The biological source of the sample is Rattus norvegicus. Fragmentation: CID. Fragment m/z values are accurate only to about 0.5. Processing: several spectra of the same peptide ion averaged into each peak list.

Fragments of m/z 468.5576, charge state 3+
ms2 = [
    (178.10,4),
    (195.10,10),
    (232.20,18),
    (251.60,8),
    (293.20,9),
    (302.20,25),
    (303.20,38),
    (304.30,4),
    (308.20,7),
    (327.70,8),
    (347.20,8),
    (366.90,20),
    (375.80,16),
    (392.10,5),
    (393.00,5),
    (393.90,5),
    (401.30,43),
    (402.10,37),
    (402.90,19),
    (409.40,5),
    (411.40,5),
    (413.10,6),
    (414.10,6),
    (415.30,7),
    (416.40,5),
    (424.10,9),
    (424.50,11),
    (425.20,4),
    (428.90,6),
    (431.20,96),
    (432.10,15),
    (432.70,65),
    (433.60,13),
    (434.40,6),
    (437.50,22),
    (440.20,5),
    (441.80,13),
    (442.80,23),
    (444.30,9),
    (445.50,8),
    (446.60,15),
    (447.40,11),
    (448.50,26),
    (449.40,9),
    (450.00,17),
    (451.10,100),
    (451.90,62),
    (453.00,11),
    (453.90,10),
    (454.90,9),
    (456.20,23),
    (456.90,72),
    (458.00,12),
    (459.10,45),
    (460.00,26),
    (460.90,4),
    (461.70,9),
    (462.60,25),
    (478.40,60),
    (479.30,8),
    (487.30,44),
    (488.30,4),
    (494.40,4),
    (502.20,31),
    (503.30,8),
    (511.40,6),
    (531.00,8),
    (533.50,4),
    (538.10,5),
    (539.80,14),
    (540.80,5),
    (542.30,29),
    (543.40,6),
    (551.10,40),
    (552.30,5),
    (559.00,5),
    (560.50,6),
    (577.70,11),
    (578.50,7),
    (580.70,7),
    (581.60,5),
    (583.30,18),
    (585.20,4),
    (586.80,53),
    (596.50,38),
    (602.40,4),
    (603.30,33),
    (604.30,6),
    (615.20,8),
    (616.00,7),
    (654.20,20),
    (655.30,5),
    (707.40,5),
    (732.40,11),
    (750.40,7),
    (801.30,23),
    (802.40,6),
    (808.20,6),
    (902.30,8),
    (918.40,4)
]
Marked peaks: 303.20 y3, 431.20 y4, 502.20 y5, 251.60 y5^2, 603.30 y6, 302.20 y6^2, 451.10 y9^2, 801.30 b7, 401.30 b7^2, 902.30 b8, 487.30 b9^2, 551.10 b10^2, 615.20 b12^2, 478.40 b9-H2O^2, 542.30 b10-H2O^2, 462.60 prec-H2O^3, 432.10 y4+i, 503.30 y5+i, 604.30 y6+i, 802.40 b7+i
Shortlist:
#1 EPM(ox)EALNTAQGAR: 95%
Modified residues: oxidation on M3; Monoisotopic mass: 1402.6511 Da; Cleavages seen: 6 of 12; Residues whose order the peaks leave open: E1-E4, A5-N7, G11-A12